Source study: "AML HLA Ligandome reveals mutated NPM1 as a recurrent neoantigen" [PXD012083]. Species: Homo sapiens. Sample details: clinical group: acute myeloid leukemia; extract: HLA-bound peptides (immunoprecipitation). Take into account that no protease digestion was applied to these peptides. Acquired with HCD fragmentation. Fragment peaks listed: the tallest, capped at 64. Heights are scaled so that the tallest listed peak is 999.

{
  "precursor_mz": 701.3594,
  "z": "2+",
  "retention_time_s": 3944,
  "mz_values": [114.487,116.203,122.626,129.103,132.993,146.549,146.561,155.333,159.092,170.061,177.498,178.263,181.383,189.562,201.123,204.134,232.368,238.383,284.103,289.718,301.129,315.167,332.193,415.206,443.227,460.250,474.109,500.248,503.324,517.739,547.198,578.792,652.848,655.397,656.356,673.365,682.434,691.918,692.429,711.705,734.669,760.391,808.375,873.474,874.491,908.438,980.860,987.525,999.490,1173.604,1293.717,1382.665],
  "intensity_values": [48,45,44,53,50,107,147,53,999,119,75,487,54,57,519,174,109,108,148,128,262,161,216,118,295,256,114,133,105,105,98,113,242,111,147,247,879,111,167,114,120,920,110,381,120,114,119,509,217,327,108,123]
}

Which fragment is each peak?
y2 204.13 | y3 332.19 | y4 460.25 | y6 673.37 | y7 760.39 | y8 873.47 | y9 987.53 | y10 1173.60 | y1-H2O 129.10 | y3-NH3 315.17 | y4-NH3 443.23 | y10-NH3++ 578.79 | a2 201.12 | int WN 301.13 | immonium W 159.09

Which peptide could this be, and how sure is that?
EVWNLSNVQQGK
Assignment confidence: confident
Close rivals: none in contention

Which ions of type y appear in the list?
y2, y3, y4, y6, y7, y8, y9 and y10.

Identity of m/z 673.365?
The ion y6 gives the peak at m/z 673.365; it corresponds to the last 6 residues (NVQQGK), charge 1+.

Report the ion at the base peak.
m/z 159.092 is immonium W: the immonium ion of tryptophan.

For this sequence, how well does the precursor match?
Calculation gives m/z 701.3597, hence an error of -0.4 ppm.